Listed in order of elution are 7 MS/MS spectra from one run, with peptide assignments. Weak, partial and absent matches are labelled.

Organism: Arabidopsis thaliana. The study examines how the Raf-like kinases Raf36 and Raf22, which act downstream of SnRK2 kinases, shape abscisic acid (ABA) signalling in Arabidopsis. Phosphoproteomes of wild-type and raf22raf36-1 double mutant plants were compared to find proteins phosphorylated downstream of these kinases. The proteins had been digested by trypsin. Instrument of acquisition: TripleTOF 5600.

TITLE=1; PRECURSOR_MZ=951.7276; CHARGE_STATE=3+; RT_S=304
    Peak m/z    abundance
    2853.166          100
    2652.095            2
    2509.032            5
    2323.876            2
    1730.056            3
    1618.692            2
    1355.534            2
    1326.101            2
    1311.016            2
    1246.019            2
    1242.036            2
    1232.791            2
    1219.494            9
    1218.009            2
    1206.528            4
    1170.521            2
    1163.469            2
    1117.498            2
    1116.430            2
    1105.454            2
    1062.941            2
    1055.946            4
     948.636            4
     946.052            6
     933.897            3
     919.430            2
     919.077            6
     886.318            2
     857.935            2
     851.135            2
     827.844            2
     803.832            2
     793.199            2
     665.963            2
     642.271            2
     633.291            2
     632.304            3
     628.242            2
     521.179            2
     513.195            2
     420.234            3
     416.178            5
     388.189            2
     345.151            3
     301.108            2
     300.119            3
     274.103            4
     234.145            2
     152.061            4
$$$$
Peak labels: 234.145 y2 +SK, 420.234 y3 +W, 632.304 y5 +PD, 886.318 y7 +SS(ph), 1355.534 y11, 803.832 y13²⁺ +HN, 1219.494 y21²⁺, 2509.032 y22 +A, 274.103 b3 +SDA, 345.151 b4 +A, 416.178 b5 +A, 827.844 b16²⁺, 933.897 b18²⁺ +PD, 1055.946 y19-H3PO4²⁺, 1170.521 y21-H3PO4²⁺, 1246.019 y22-H2O²⁺, 513.195 b6-NH3, 919.077 precursor-H3PO4³⁺, 946.052 precursor-NH3³⁺, 2853.166 precursor
Possible identities:
* SDAAANDVETSGEHNRPDTSS(ph)PDWSK | moderate
* SDAAANDVETSGEHNRPDTS(ph)SPDWSK | very low
Positional isomers that this scan does not fully resolve.

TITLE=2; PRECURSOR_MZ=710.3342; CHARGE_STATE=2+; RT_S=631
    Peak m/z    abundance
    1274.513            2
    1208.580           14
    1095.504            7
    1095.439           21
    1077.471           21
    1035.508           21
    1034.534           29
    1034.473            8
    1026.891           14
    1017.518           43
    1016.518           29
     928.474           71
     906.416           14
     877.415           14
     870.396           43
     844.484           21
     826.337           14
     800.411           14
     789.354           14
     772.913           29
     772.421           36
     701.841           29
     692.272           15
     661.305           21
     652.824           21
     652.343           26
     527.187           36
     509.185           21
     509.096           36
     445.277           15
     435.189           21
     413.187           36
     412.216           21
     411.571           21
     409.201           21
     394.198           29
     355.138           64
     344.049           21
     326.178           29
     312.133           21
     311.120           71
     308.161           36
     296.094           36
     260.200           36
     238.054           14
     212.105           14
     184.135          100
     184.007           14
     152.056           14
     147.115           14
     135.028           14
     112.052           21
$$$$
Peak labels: 147.115 y1 +K, 260.200 y2 +L, 445.277 y4 +AN, 1095.504 y10, 1208.580 y11 +L, 212.105 b2 +NP, 1077.471 y10-H2O, 308.161 b3-NH3, 877.415 b9-H3PO4
Possible identities:
* NPLS(ph)PNSGQANLK | very high
Calculated monoisotopic mass: 1418.6555 Da

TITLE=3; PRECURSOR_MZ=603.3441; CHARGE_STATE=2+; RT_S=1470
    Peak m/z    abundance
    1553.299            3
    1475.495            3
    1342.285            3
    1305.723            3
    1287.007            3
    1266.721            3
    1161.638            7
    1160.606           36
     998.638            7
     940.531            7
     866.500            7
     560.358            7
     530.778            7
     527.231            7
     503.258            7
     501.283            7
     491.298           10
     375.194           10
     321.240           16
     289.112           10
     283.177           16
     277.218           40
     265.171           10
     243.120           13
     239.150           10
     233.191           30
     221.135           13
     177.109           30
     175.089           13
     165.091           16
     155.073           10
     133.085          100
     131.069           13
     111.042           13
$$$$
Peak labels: no ion series assigned
Possible identities: not identified

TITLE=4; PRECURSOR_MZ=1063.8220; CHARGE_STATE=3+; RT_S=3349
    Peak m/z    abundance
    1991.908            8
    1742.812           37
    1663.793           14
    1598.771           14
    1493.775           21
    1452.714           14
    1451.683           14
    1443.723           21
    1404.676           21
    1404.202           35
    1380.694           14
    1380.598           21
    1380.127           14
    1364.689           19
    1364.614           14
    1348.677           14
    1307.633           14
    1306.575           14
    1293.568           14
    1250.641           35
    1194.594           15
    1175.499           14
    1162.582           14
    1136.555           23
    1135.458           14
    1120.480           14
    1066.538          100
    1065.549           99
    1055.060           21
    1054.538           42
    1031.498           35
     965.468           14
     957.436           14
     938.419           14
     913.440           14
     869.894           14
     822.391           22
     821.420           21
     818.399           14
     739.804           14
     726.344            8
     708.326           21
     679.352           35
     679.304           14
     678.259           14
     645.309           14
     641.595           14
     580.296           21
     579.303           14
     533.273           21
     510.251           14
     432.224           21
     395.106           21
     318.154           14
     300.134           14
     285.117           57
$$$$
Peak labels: 432.224 y5, 579.303 y6 +F, 708.326 y7 +E, 821.420 y8 +L, 1065.549 y10 +PF, 533.273 y10²⁺, 1136.555 y11 +A, 1250.641 y13 +GG, 1307.633 y14 +G, 1364.689 y15 +G, 1451.683 y16 +S, 726.344 y16²⁺, 1598.771 y17 +F, 913.440 y20²⁺ +GGL, 1404.202 y31²⁺, 678.259 b7, 1135.458 b12, 1293.568 b14 +SA, 1364.614 b15 +A, 645.309 y14-H2O²⁺, 285.117 b4-H3PO4, 580.296 b7-H3PO4, 679.352 b8-H3PO4, 938.419 b11-H3PO4, 1380.598 b17-H3PO4, 1493.775 b18-H3PO4, 1066.538 y10+i
Possible identities:
* S(ph)GSAPPTVDGSVSAAGGLFSGGGGAPFLEFGGGNK | low
* SGS(ph)APPTVDGSVSAAGGLFSGGGGAPFLEFGGGNK | very low
Positional isomers that this scan does not fully resolve.

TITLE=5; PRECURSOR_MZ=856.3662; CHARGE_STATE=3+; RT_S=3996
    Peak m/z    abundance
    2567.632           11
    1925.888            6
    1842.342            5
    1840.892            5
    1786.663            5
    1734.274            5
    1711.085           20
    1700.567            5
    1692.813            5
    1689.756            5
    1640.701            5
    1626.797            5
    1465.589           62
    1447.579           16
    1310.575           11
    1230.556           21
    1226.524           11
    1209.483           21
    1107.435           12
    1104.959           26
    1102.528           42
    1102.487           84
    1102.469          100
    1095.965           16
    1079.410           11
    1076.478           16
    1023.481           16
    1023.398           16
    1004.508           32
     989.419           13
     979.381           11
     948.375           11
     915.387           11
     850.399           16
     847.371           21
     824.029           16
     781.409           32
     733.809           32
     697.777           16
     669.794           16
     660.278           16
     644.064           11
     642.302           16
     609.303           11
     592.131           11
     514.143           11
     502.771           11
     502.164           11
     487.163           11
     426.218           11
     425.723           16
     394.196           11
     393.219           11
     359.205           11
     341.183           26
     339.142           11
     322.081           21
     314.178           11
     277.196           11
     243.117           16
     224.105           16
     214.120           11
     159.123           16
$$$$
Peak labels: 781.409 y7, 948.375 y8 +S(ph), 1102.487 y10 +PG, 1230.556 y12 +GA, 1104.959 y20²⁺, 359.205 b4, 660.278 b7 +PGM(ox), 1023.398 b10 +TM(ox)D, 1209.483 b11 +W, 1465.589 b14 +QGA, 1786.663 b17 +PGS(ph), 850.399 y8-H3PO4, 425.723 y8-H3PO4²⁺, 1004.508 y10-H3PO4, 502.771 y10-H3PO4²⁺, 1095.965 y20-H2O²⁺, 341.183 b4-H2O, 642.302 b7-H2O, 1447.579 b14-H2O, 322.081 int. PGS(ph), 426.218 y8-H3PO4²⁺+i
Possible identities:
* LSGTPGM(ox)TM(ox)DWQGAPGS(ph)PSSYTVK | high
Calculated monoisotopic mass: 2566.0757 Da

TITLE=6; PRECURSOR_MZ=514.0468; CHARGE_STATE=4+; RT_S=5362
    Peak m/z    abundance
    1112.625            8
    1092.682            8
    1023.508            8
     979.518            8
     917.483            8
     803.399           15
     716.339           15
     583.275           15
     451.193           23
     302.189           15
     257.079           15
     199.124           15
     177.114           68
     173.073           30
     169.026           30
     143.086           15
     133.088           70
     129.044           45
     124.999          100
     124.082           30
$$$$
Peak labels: no ion series assigned
Possible identities: not identified

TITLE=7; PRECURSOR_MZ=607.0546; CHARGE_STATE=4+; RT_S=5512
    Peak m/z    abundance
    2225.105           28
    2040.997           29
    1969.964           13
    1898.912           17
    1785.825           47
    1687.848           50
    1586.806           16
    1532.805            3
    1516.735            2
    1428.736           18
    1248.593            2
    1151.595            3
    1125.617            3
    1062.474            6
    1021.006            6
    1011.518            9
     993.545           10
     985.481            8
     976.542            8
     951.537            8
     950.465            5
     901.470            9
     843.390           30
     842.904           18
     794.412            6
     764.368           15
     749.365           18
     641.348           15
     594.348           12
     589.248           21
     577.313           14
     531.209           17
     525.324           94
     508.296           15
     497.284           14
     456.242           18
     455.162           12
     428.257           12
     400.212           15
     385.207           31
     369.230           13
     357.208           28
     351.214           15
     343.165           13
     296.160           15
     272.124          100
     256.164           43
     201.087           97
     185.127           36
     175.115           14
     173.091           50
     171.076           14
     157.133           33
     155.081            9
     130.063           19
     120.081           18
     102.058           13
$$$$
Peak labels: 175.115 y1 +R, 525.324 y4 +PPR, 842.904 y15²⁺, 1785.825 y16 +T, 1898.912 y17 +L, 1969.964 y18 +A, 985.481 y18²⁺, 2040.997 y19 +A, 1021.006 y19²⁺, 2225.105 y21 +AL, 201.087 b2 +AE, 272.124 b3 +A, 385.207 b4 +L, 456.242 b5 +A, 508.296 y4-NH3, 594.348 y5-H3PO4, 993.545 y9-H3PO4, 497.284 y9-H3PO4²⁺, 1248.593 y11-NH3, 641.348 y12-H3PO4²⁺, 1428.736 y13-H3PO4, 1586.806 y15-H3PO4, 1687.848 y16-H3PO4, 950.465 b20-H3PO4²⁺, 173.091 a2, 357.208 a4, 157.133 int. AL-CO, 185.127 int. AL, 256.164 int. ALA, 351.214 int. PPR, 102.058 imm(E), 120.081 imm(F)
Possible identities:
* AEALAALTSAFNSSPSSKS(ph)PPRR | moderate
* AEALAALTSAFNSSPS(ph)SKSPPRR | very low
* AEALAALTSAFNSSPSS(ph)KSPPRR | very low
Positional isomers that this scan does not fully resolve.